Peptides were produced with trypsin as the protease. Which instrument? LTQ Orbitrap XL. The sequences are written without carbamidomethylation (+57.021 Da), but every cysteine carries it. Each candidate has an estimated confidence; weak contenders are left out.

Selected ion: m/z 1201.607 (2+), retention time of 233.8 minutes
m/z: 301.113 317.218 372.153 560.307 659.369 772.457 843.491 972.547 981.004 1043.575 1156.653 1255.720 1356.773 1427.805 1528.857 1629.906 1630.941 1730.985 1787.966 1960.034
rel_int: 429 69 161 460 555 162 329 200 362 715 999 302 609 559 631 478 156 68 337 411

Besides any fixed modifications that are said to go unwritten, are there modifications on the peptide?
Yes, specifically deamidation on Q17.

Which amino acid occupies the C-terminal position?
K (lysine).

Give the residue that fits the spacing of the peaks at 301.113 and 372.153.
A difference of 71.040 is observed; it matches alanine (A), residue mass 71.037.

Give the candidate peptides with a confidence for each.
ANDAAGDGTTTATVLAQ(+0.98)AIVNEGLK [near certain, 99%]

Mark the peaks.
[(1156.653, "y11"), (1043.575, "y10"), (1528.857, "y15"), (1356.773, "y13"), (1427.805, "y14"), (659.369, "y6"), (1629.906, "y16"), (560.307, "y5"), (301.113, "b3"), (1960.034, "y20"), (1787.966, "y18"), (843.491, "y8"), (1255.720, "y12"), (972.547, "y9"), (772.457, "y7"), (372.153, "b4"), (317.218, "y3"), (1730.985, "y17")]

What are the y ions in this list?
y3, y5, y6, y7, y8, y9, y10, y11, y12, y13, y14, y15, y16, y17, y18 and y20.

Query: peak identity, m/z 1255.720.
The ion y12 gives the peak at m/z 1255.720; it corresponds to the last 12 residues (VLAQAIVNEGLK), charge 1+.

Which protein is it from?
Chaperonin GroEL (groEL, Q88N55), residues 81 to 105.